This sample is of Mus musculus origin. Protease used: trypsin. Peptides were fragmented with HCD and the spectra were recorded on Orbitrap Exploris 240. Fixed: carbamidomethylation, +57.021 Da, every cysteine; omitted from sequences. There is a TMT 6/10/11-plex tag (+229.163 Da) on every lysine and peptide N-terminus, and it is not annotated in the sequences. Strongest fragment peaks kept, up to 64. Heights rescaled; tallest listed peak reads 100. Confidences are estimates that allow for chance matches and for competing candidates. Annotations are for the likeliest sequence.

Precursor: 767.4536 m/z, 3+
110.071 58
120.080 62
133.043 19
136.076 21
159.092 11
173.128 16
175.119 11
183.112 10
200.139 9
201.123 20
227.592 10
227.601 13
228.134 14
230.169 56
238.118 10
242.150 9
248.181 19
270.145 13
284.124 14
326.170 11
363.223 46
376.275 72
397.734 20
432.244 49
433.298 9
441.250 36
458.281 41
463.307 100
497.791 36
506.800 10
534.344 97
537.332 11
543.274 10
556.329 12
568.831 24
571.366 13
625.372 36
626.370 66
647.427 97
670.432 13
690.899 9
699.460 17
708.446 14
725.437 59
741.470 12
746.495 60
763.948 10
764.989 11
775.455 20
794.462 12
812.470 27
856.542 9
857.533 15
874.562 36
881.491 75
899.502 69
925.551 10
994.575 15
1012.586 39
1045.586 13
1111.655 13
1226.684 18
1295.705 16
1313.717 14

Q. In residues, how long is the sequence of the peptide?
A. 18 residues in total.

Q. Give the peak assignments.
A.
463.31,y2
647.43,y4
534.34,y3
881.49,b7-H2O
376.28,y1
899.50,b7
626.37,b4
746.50,y5
725.44,b5
230.17,intact tag
458.28,b2
1012.59,b8
874.56,y6
812.47,b6
201.12,int. SI
1226.68,b10
173.13,int. SI-CO
1295.71,b11-H2O
994.58,b8-H2O
857.53,y6-NH3
228.13,int. QV
1313.72,b11
1111.66,b9
794.46,b6-H2O
183.11,int. SI-H2O
200.14,int. QV-CO
242.15,int. IQ
856.54,y6-H2O

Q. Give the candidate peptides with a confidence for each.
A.
1) VEPAVSSIVN(deam)SIQVLASK (0.99)

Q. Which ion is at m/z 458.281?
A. That peak, m/z 458.281, is b2: the first 2 residues (VE), charge 1+.

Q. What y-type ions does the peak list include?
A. y1, y2, y3, y4, y5 and y6.

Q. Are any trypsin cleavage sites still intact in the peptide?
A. No missed sites.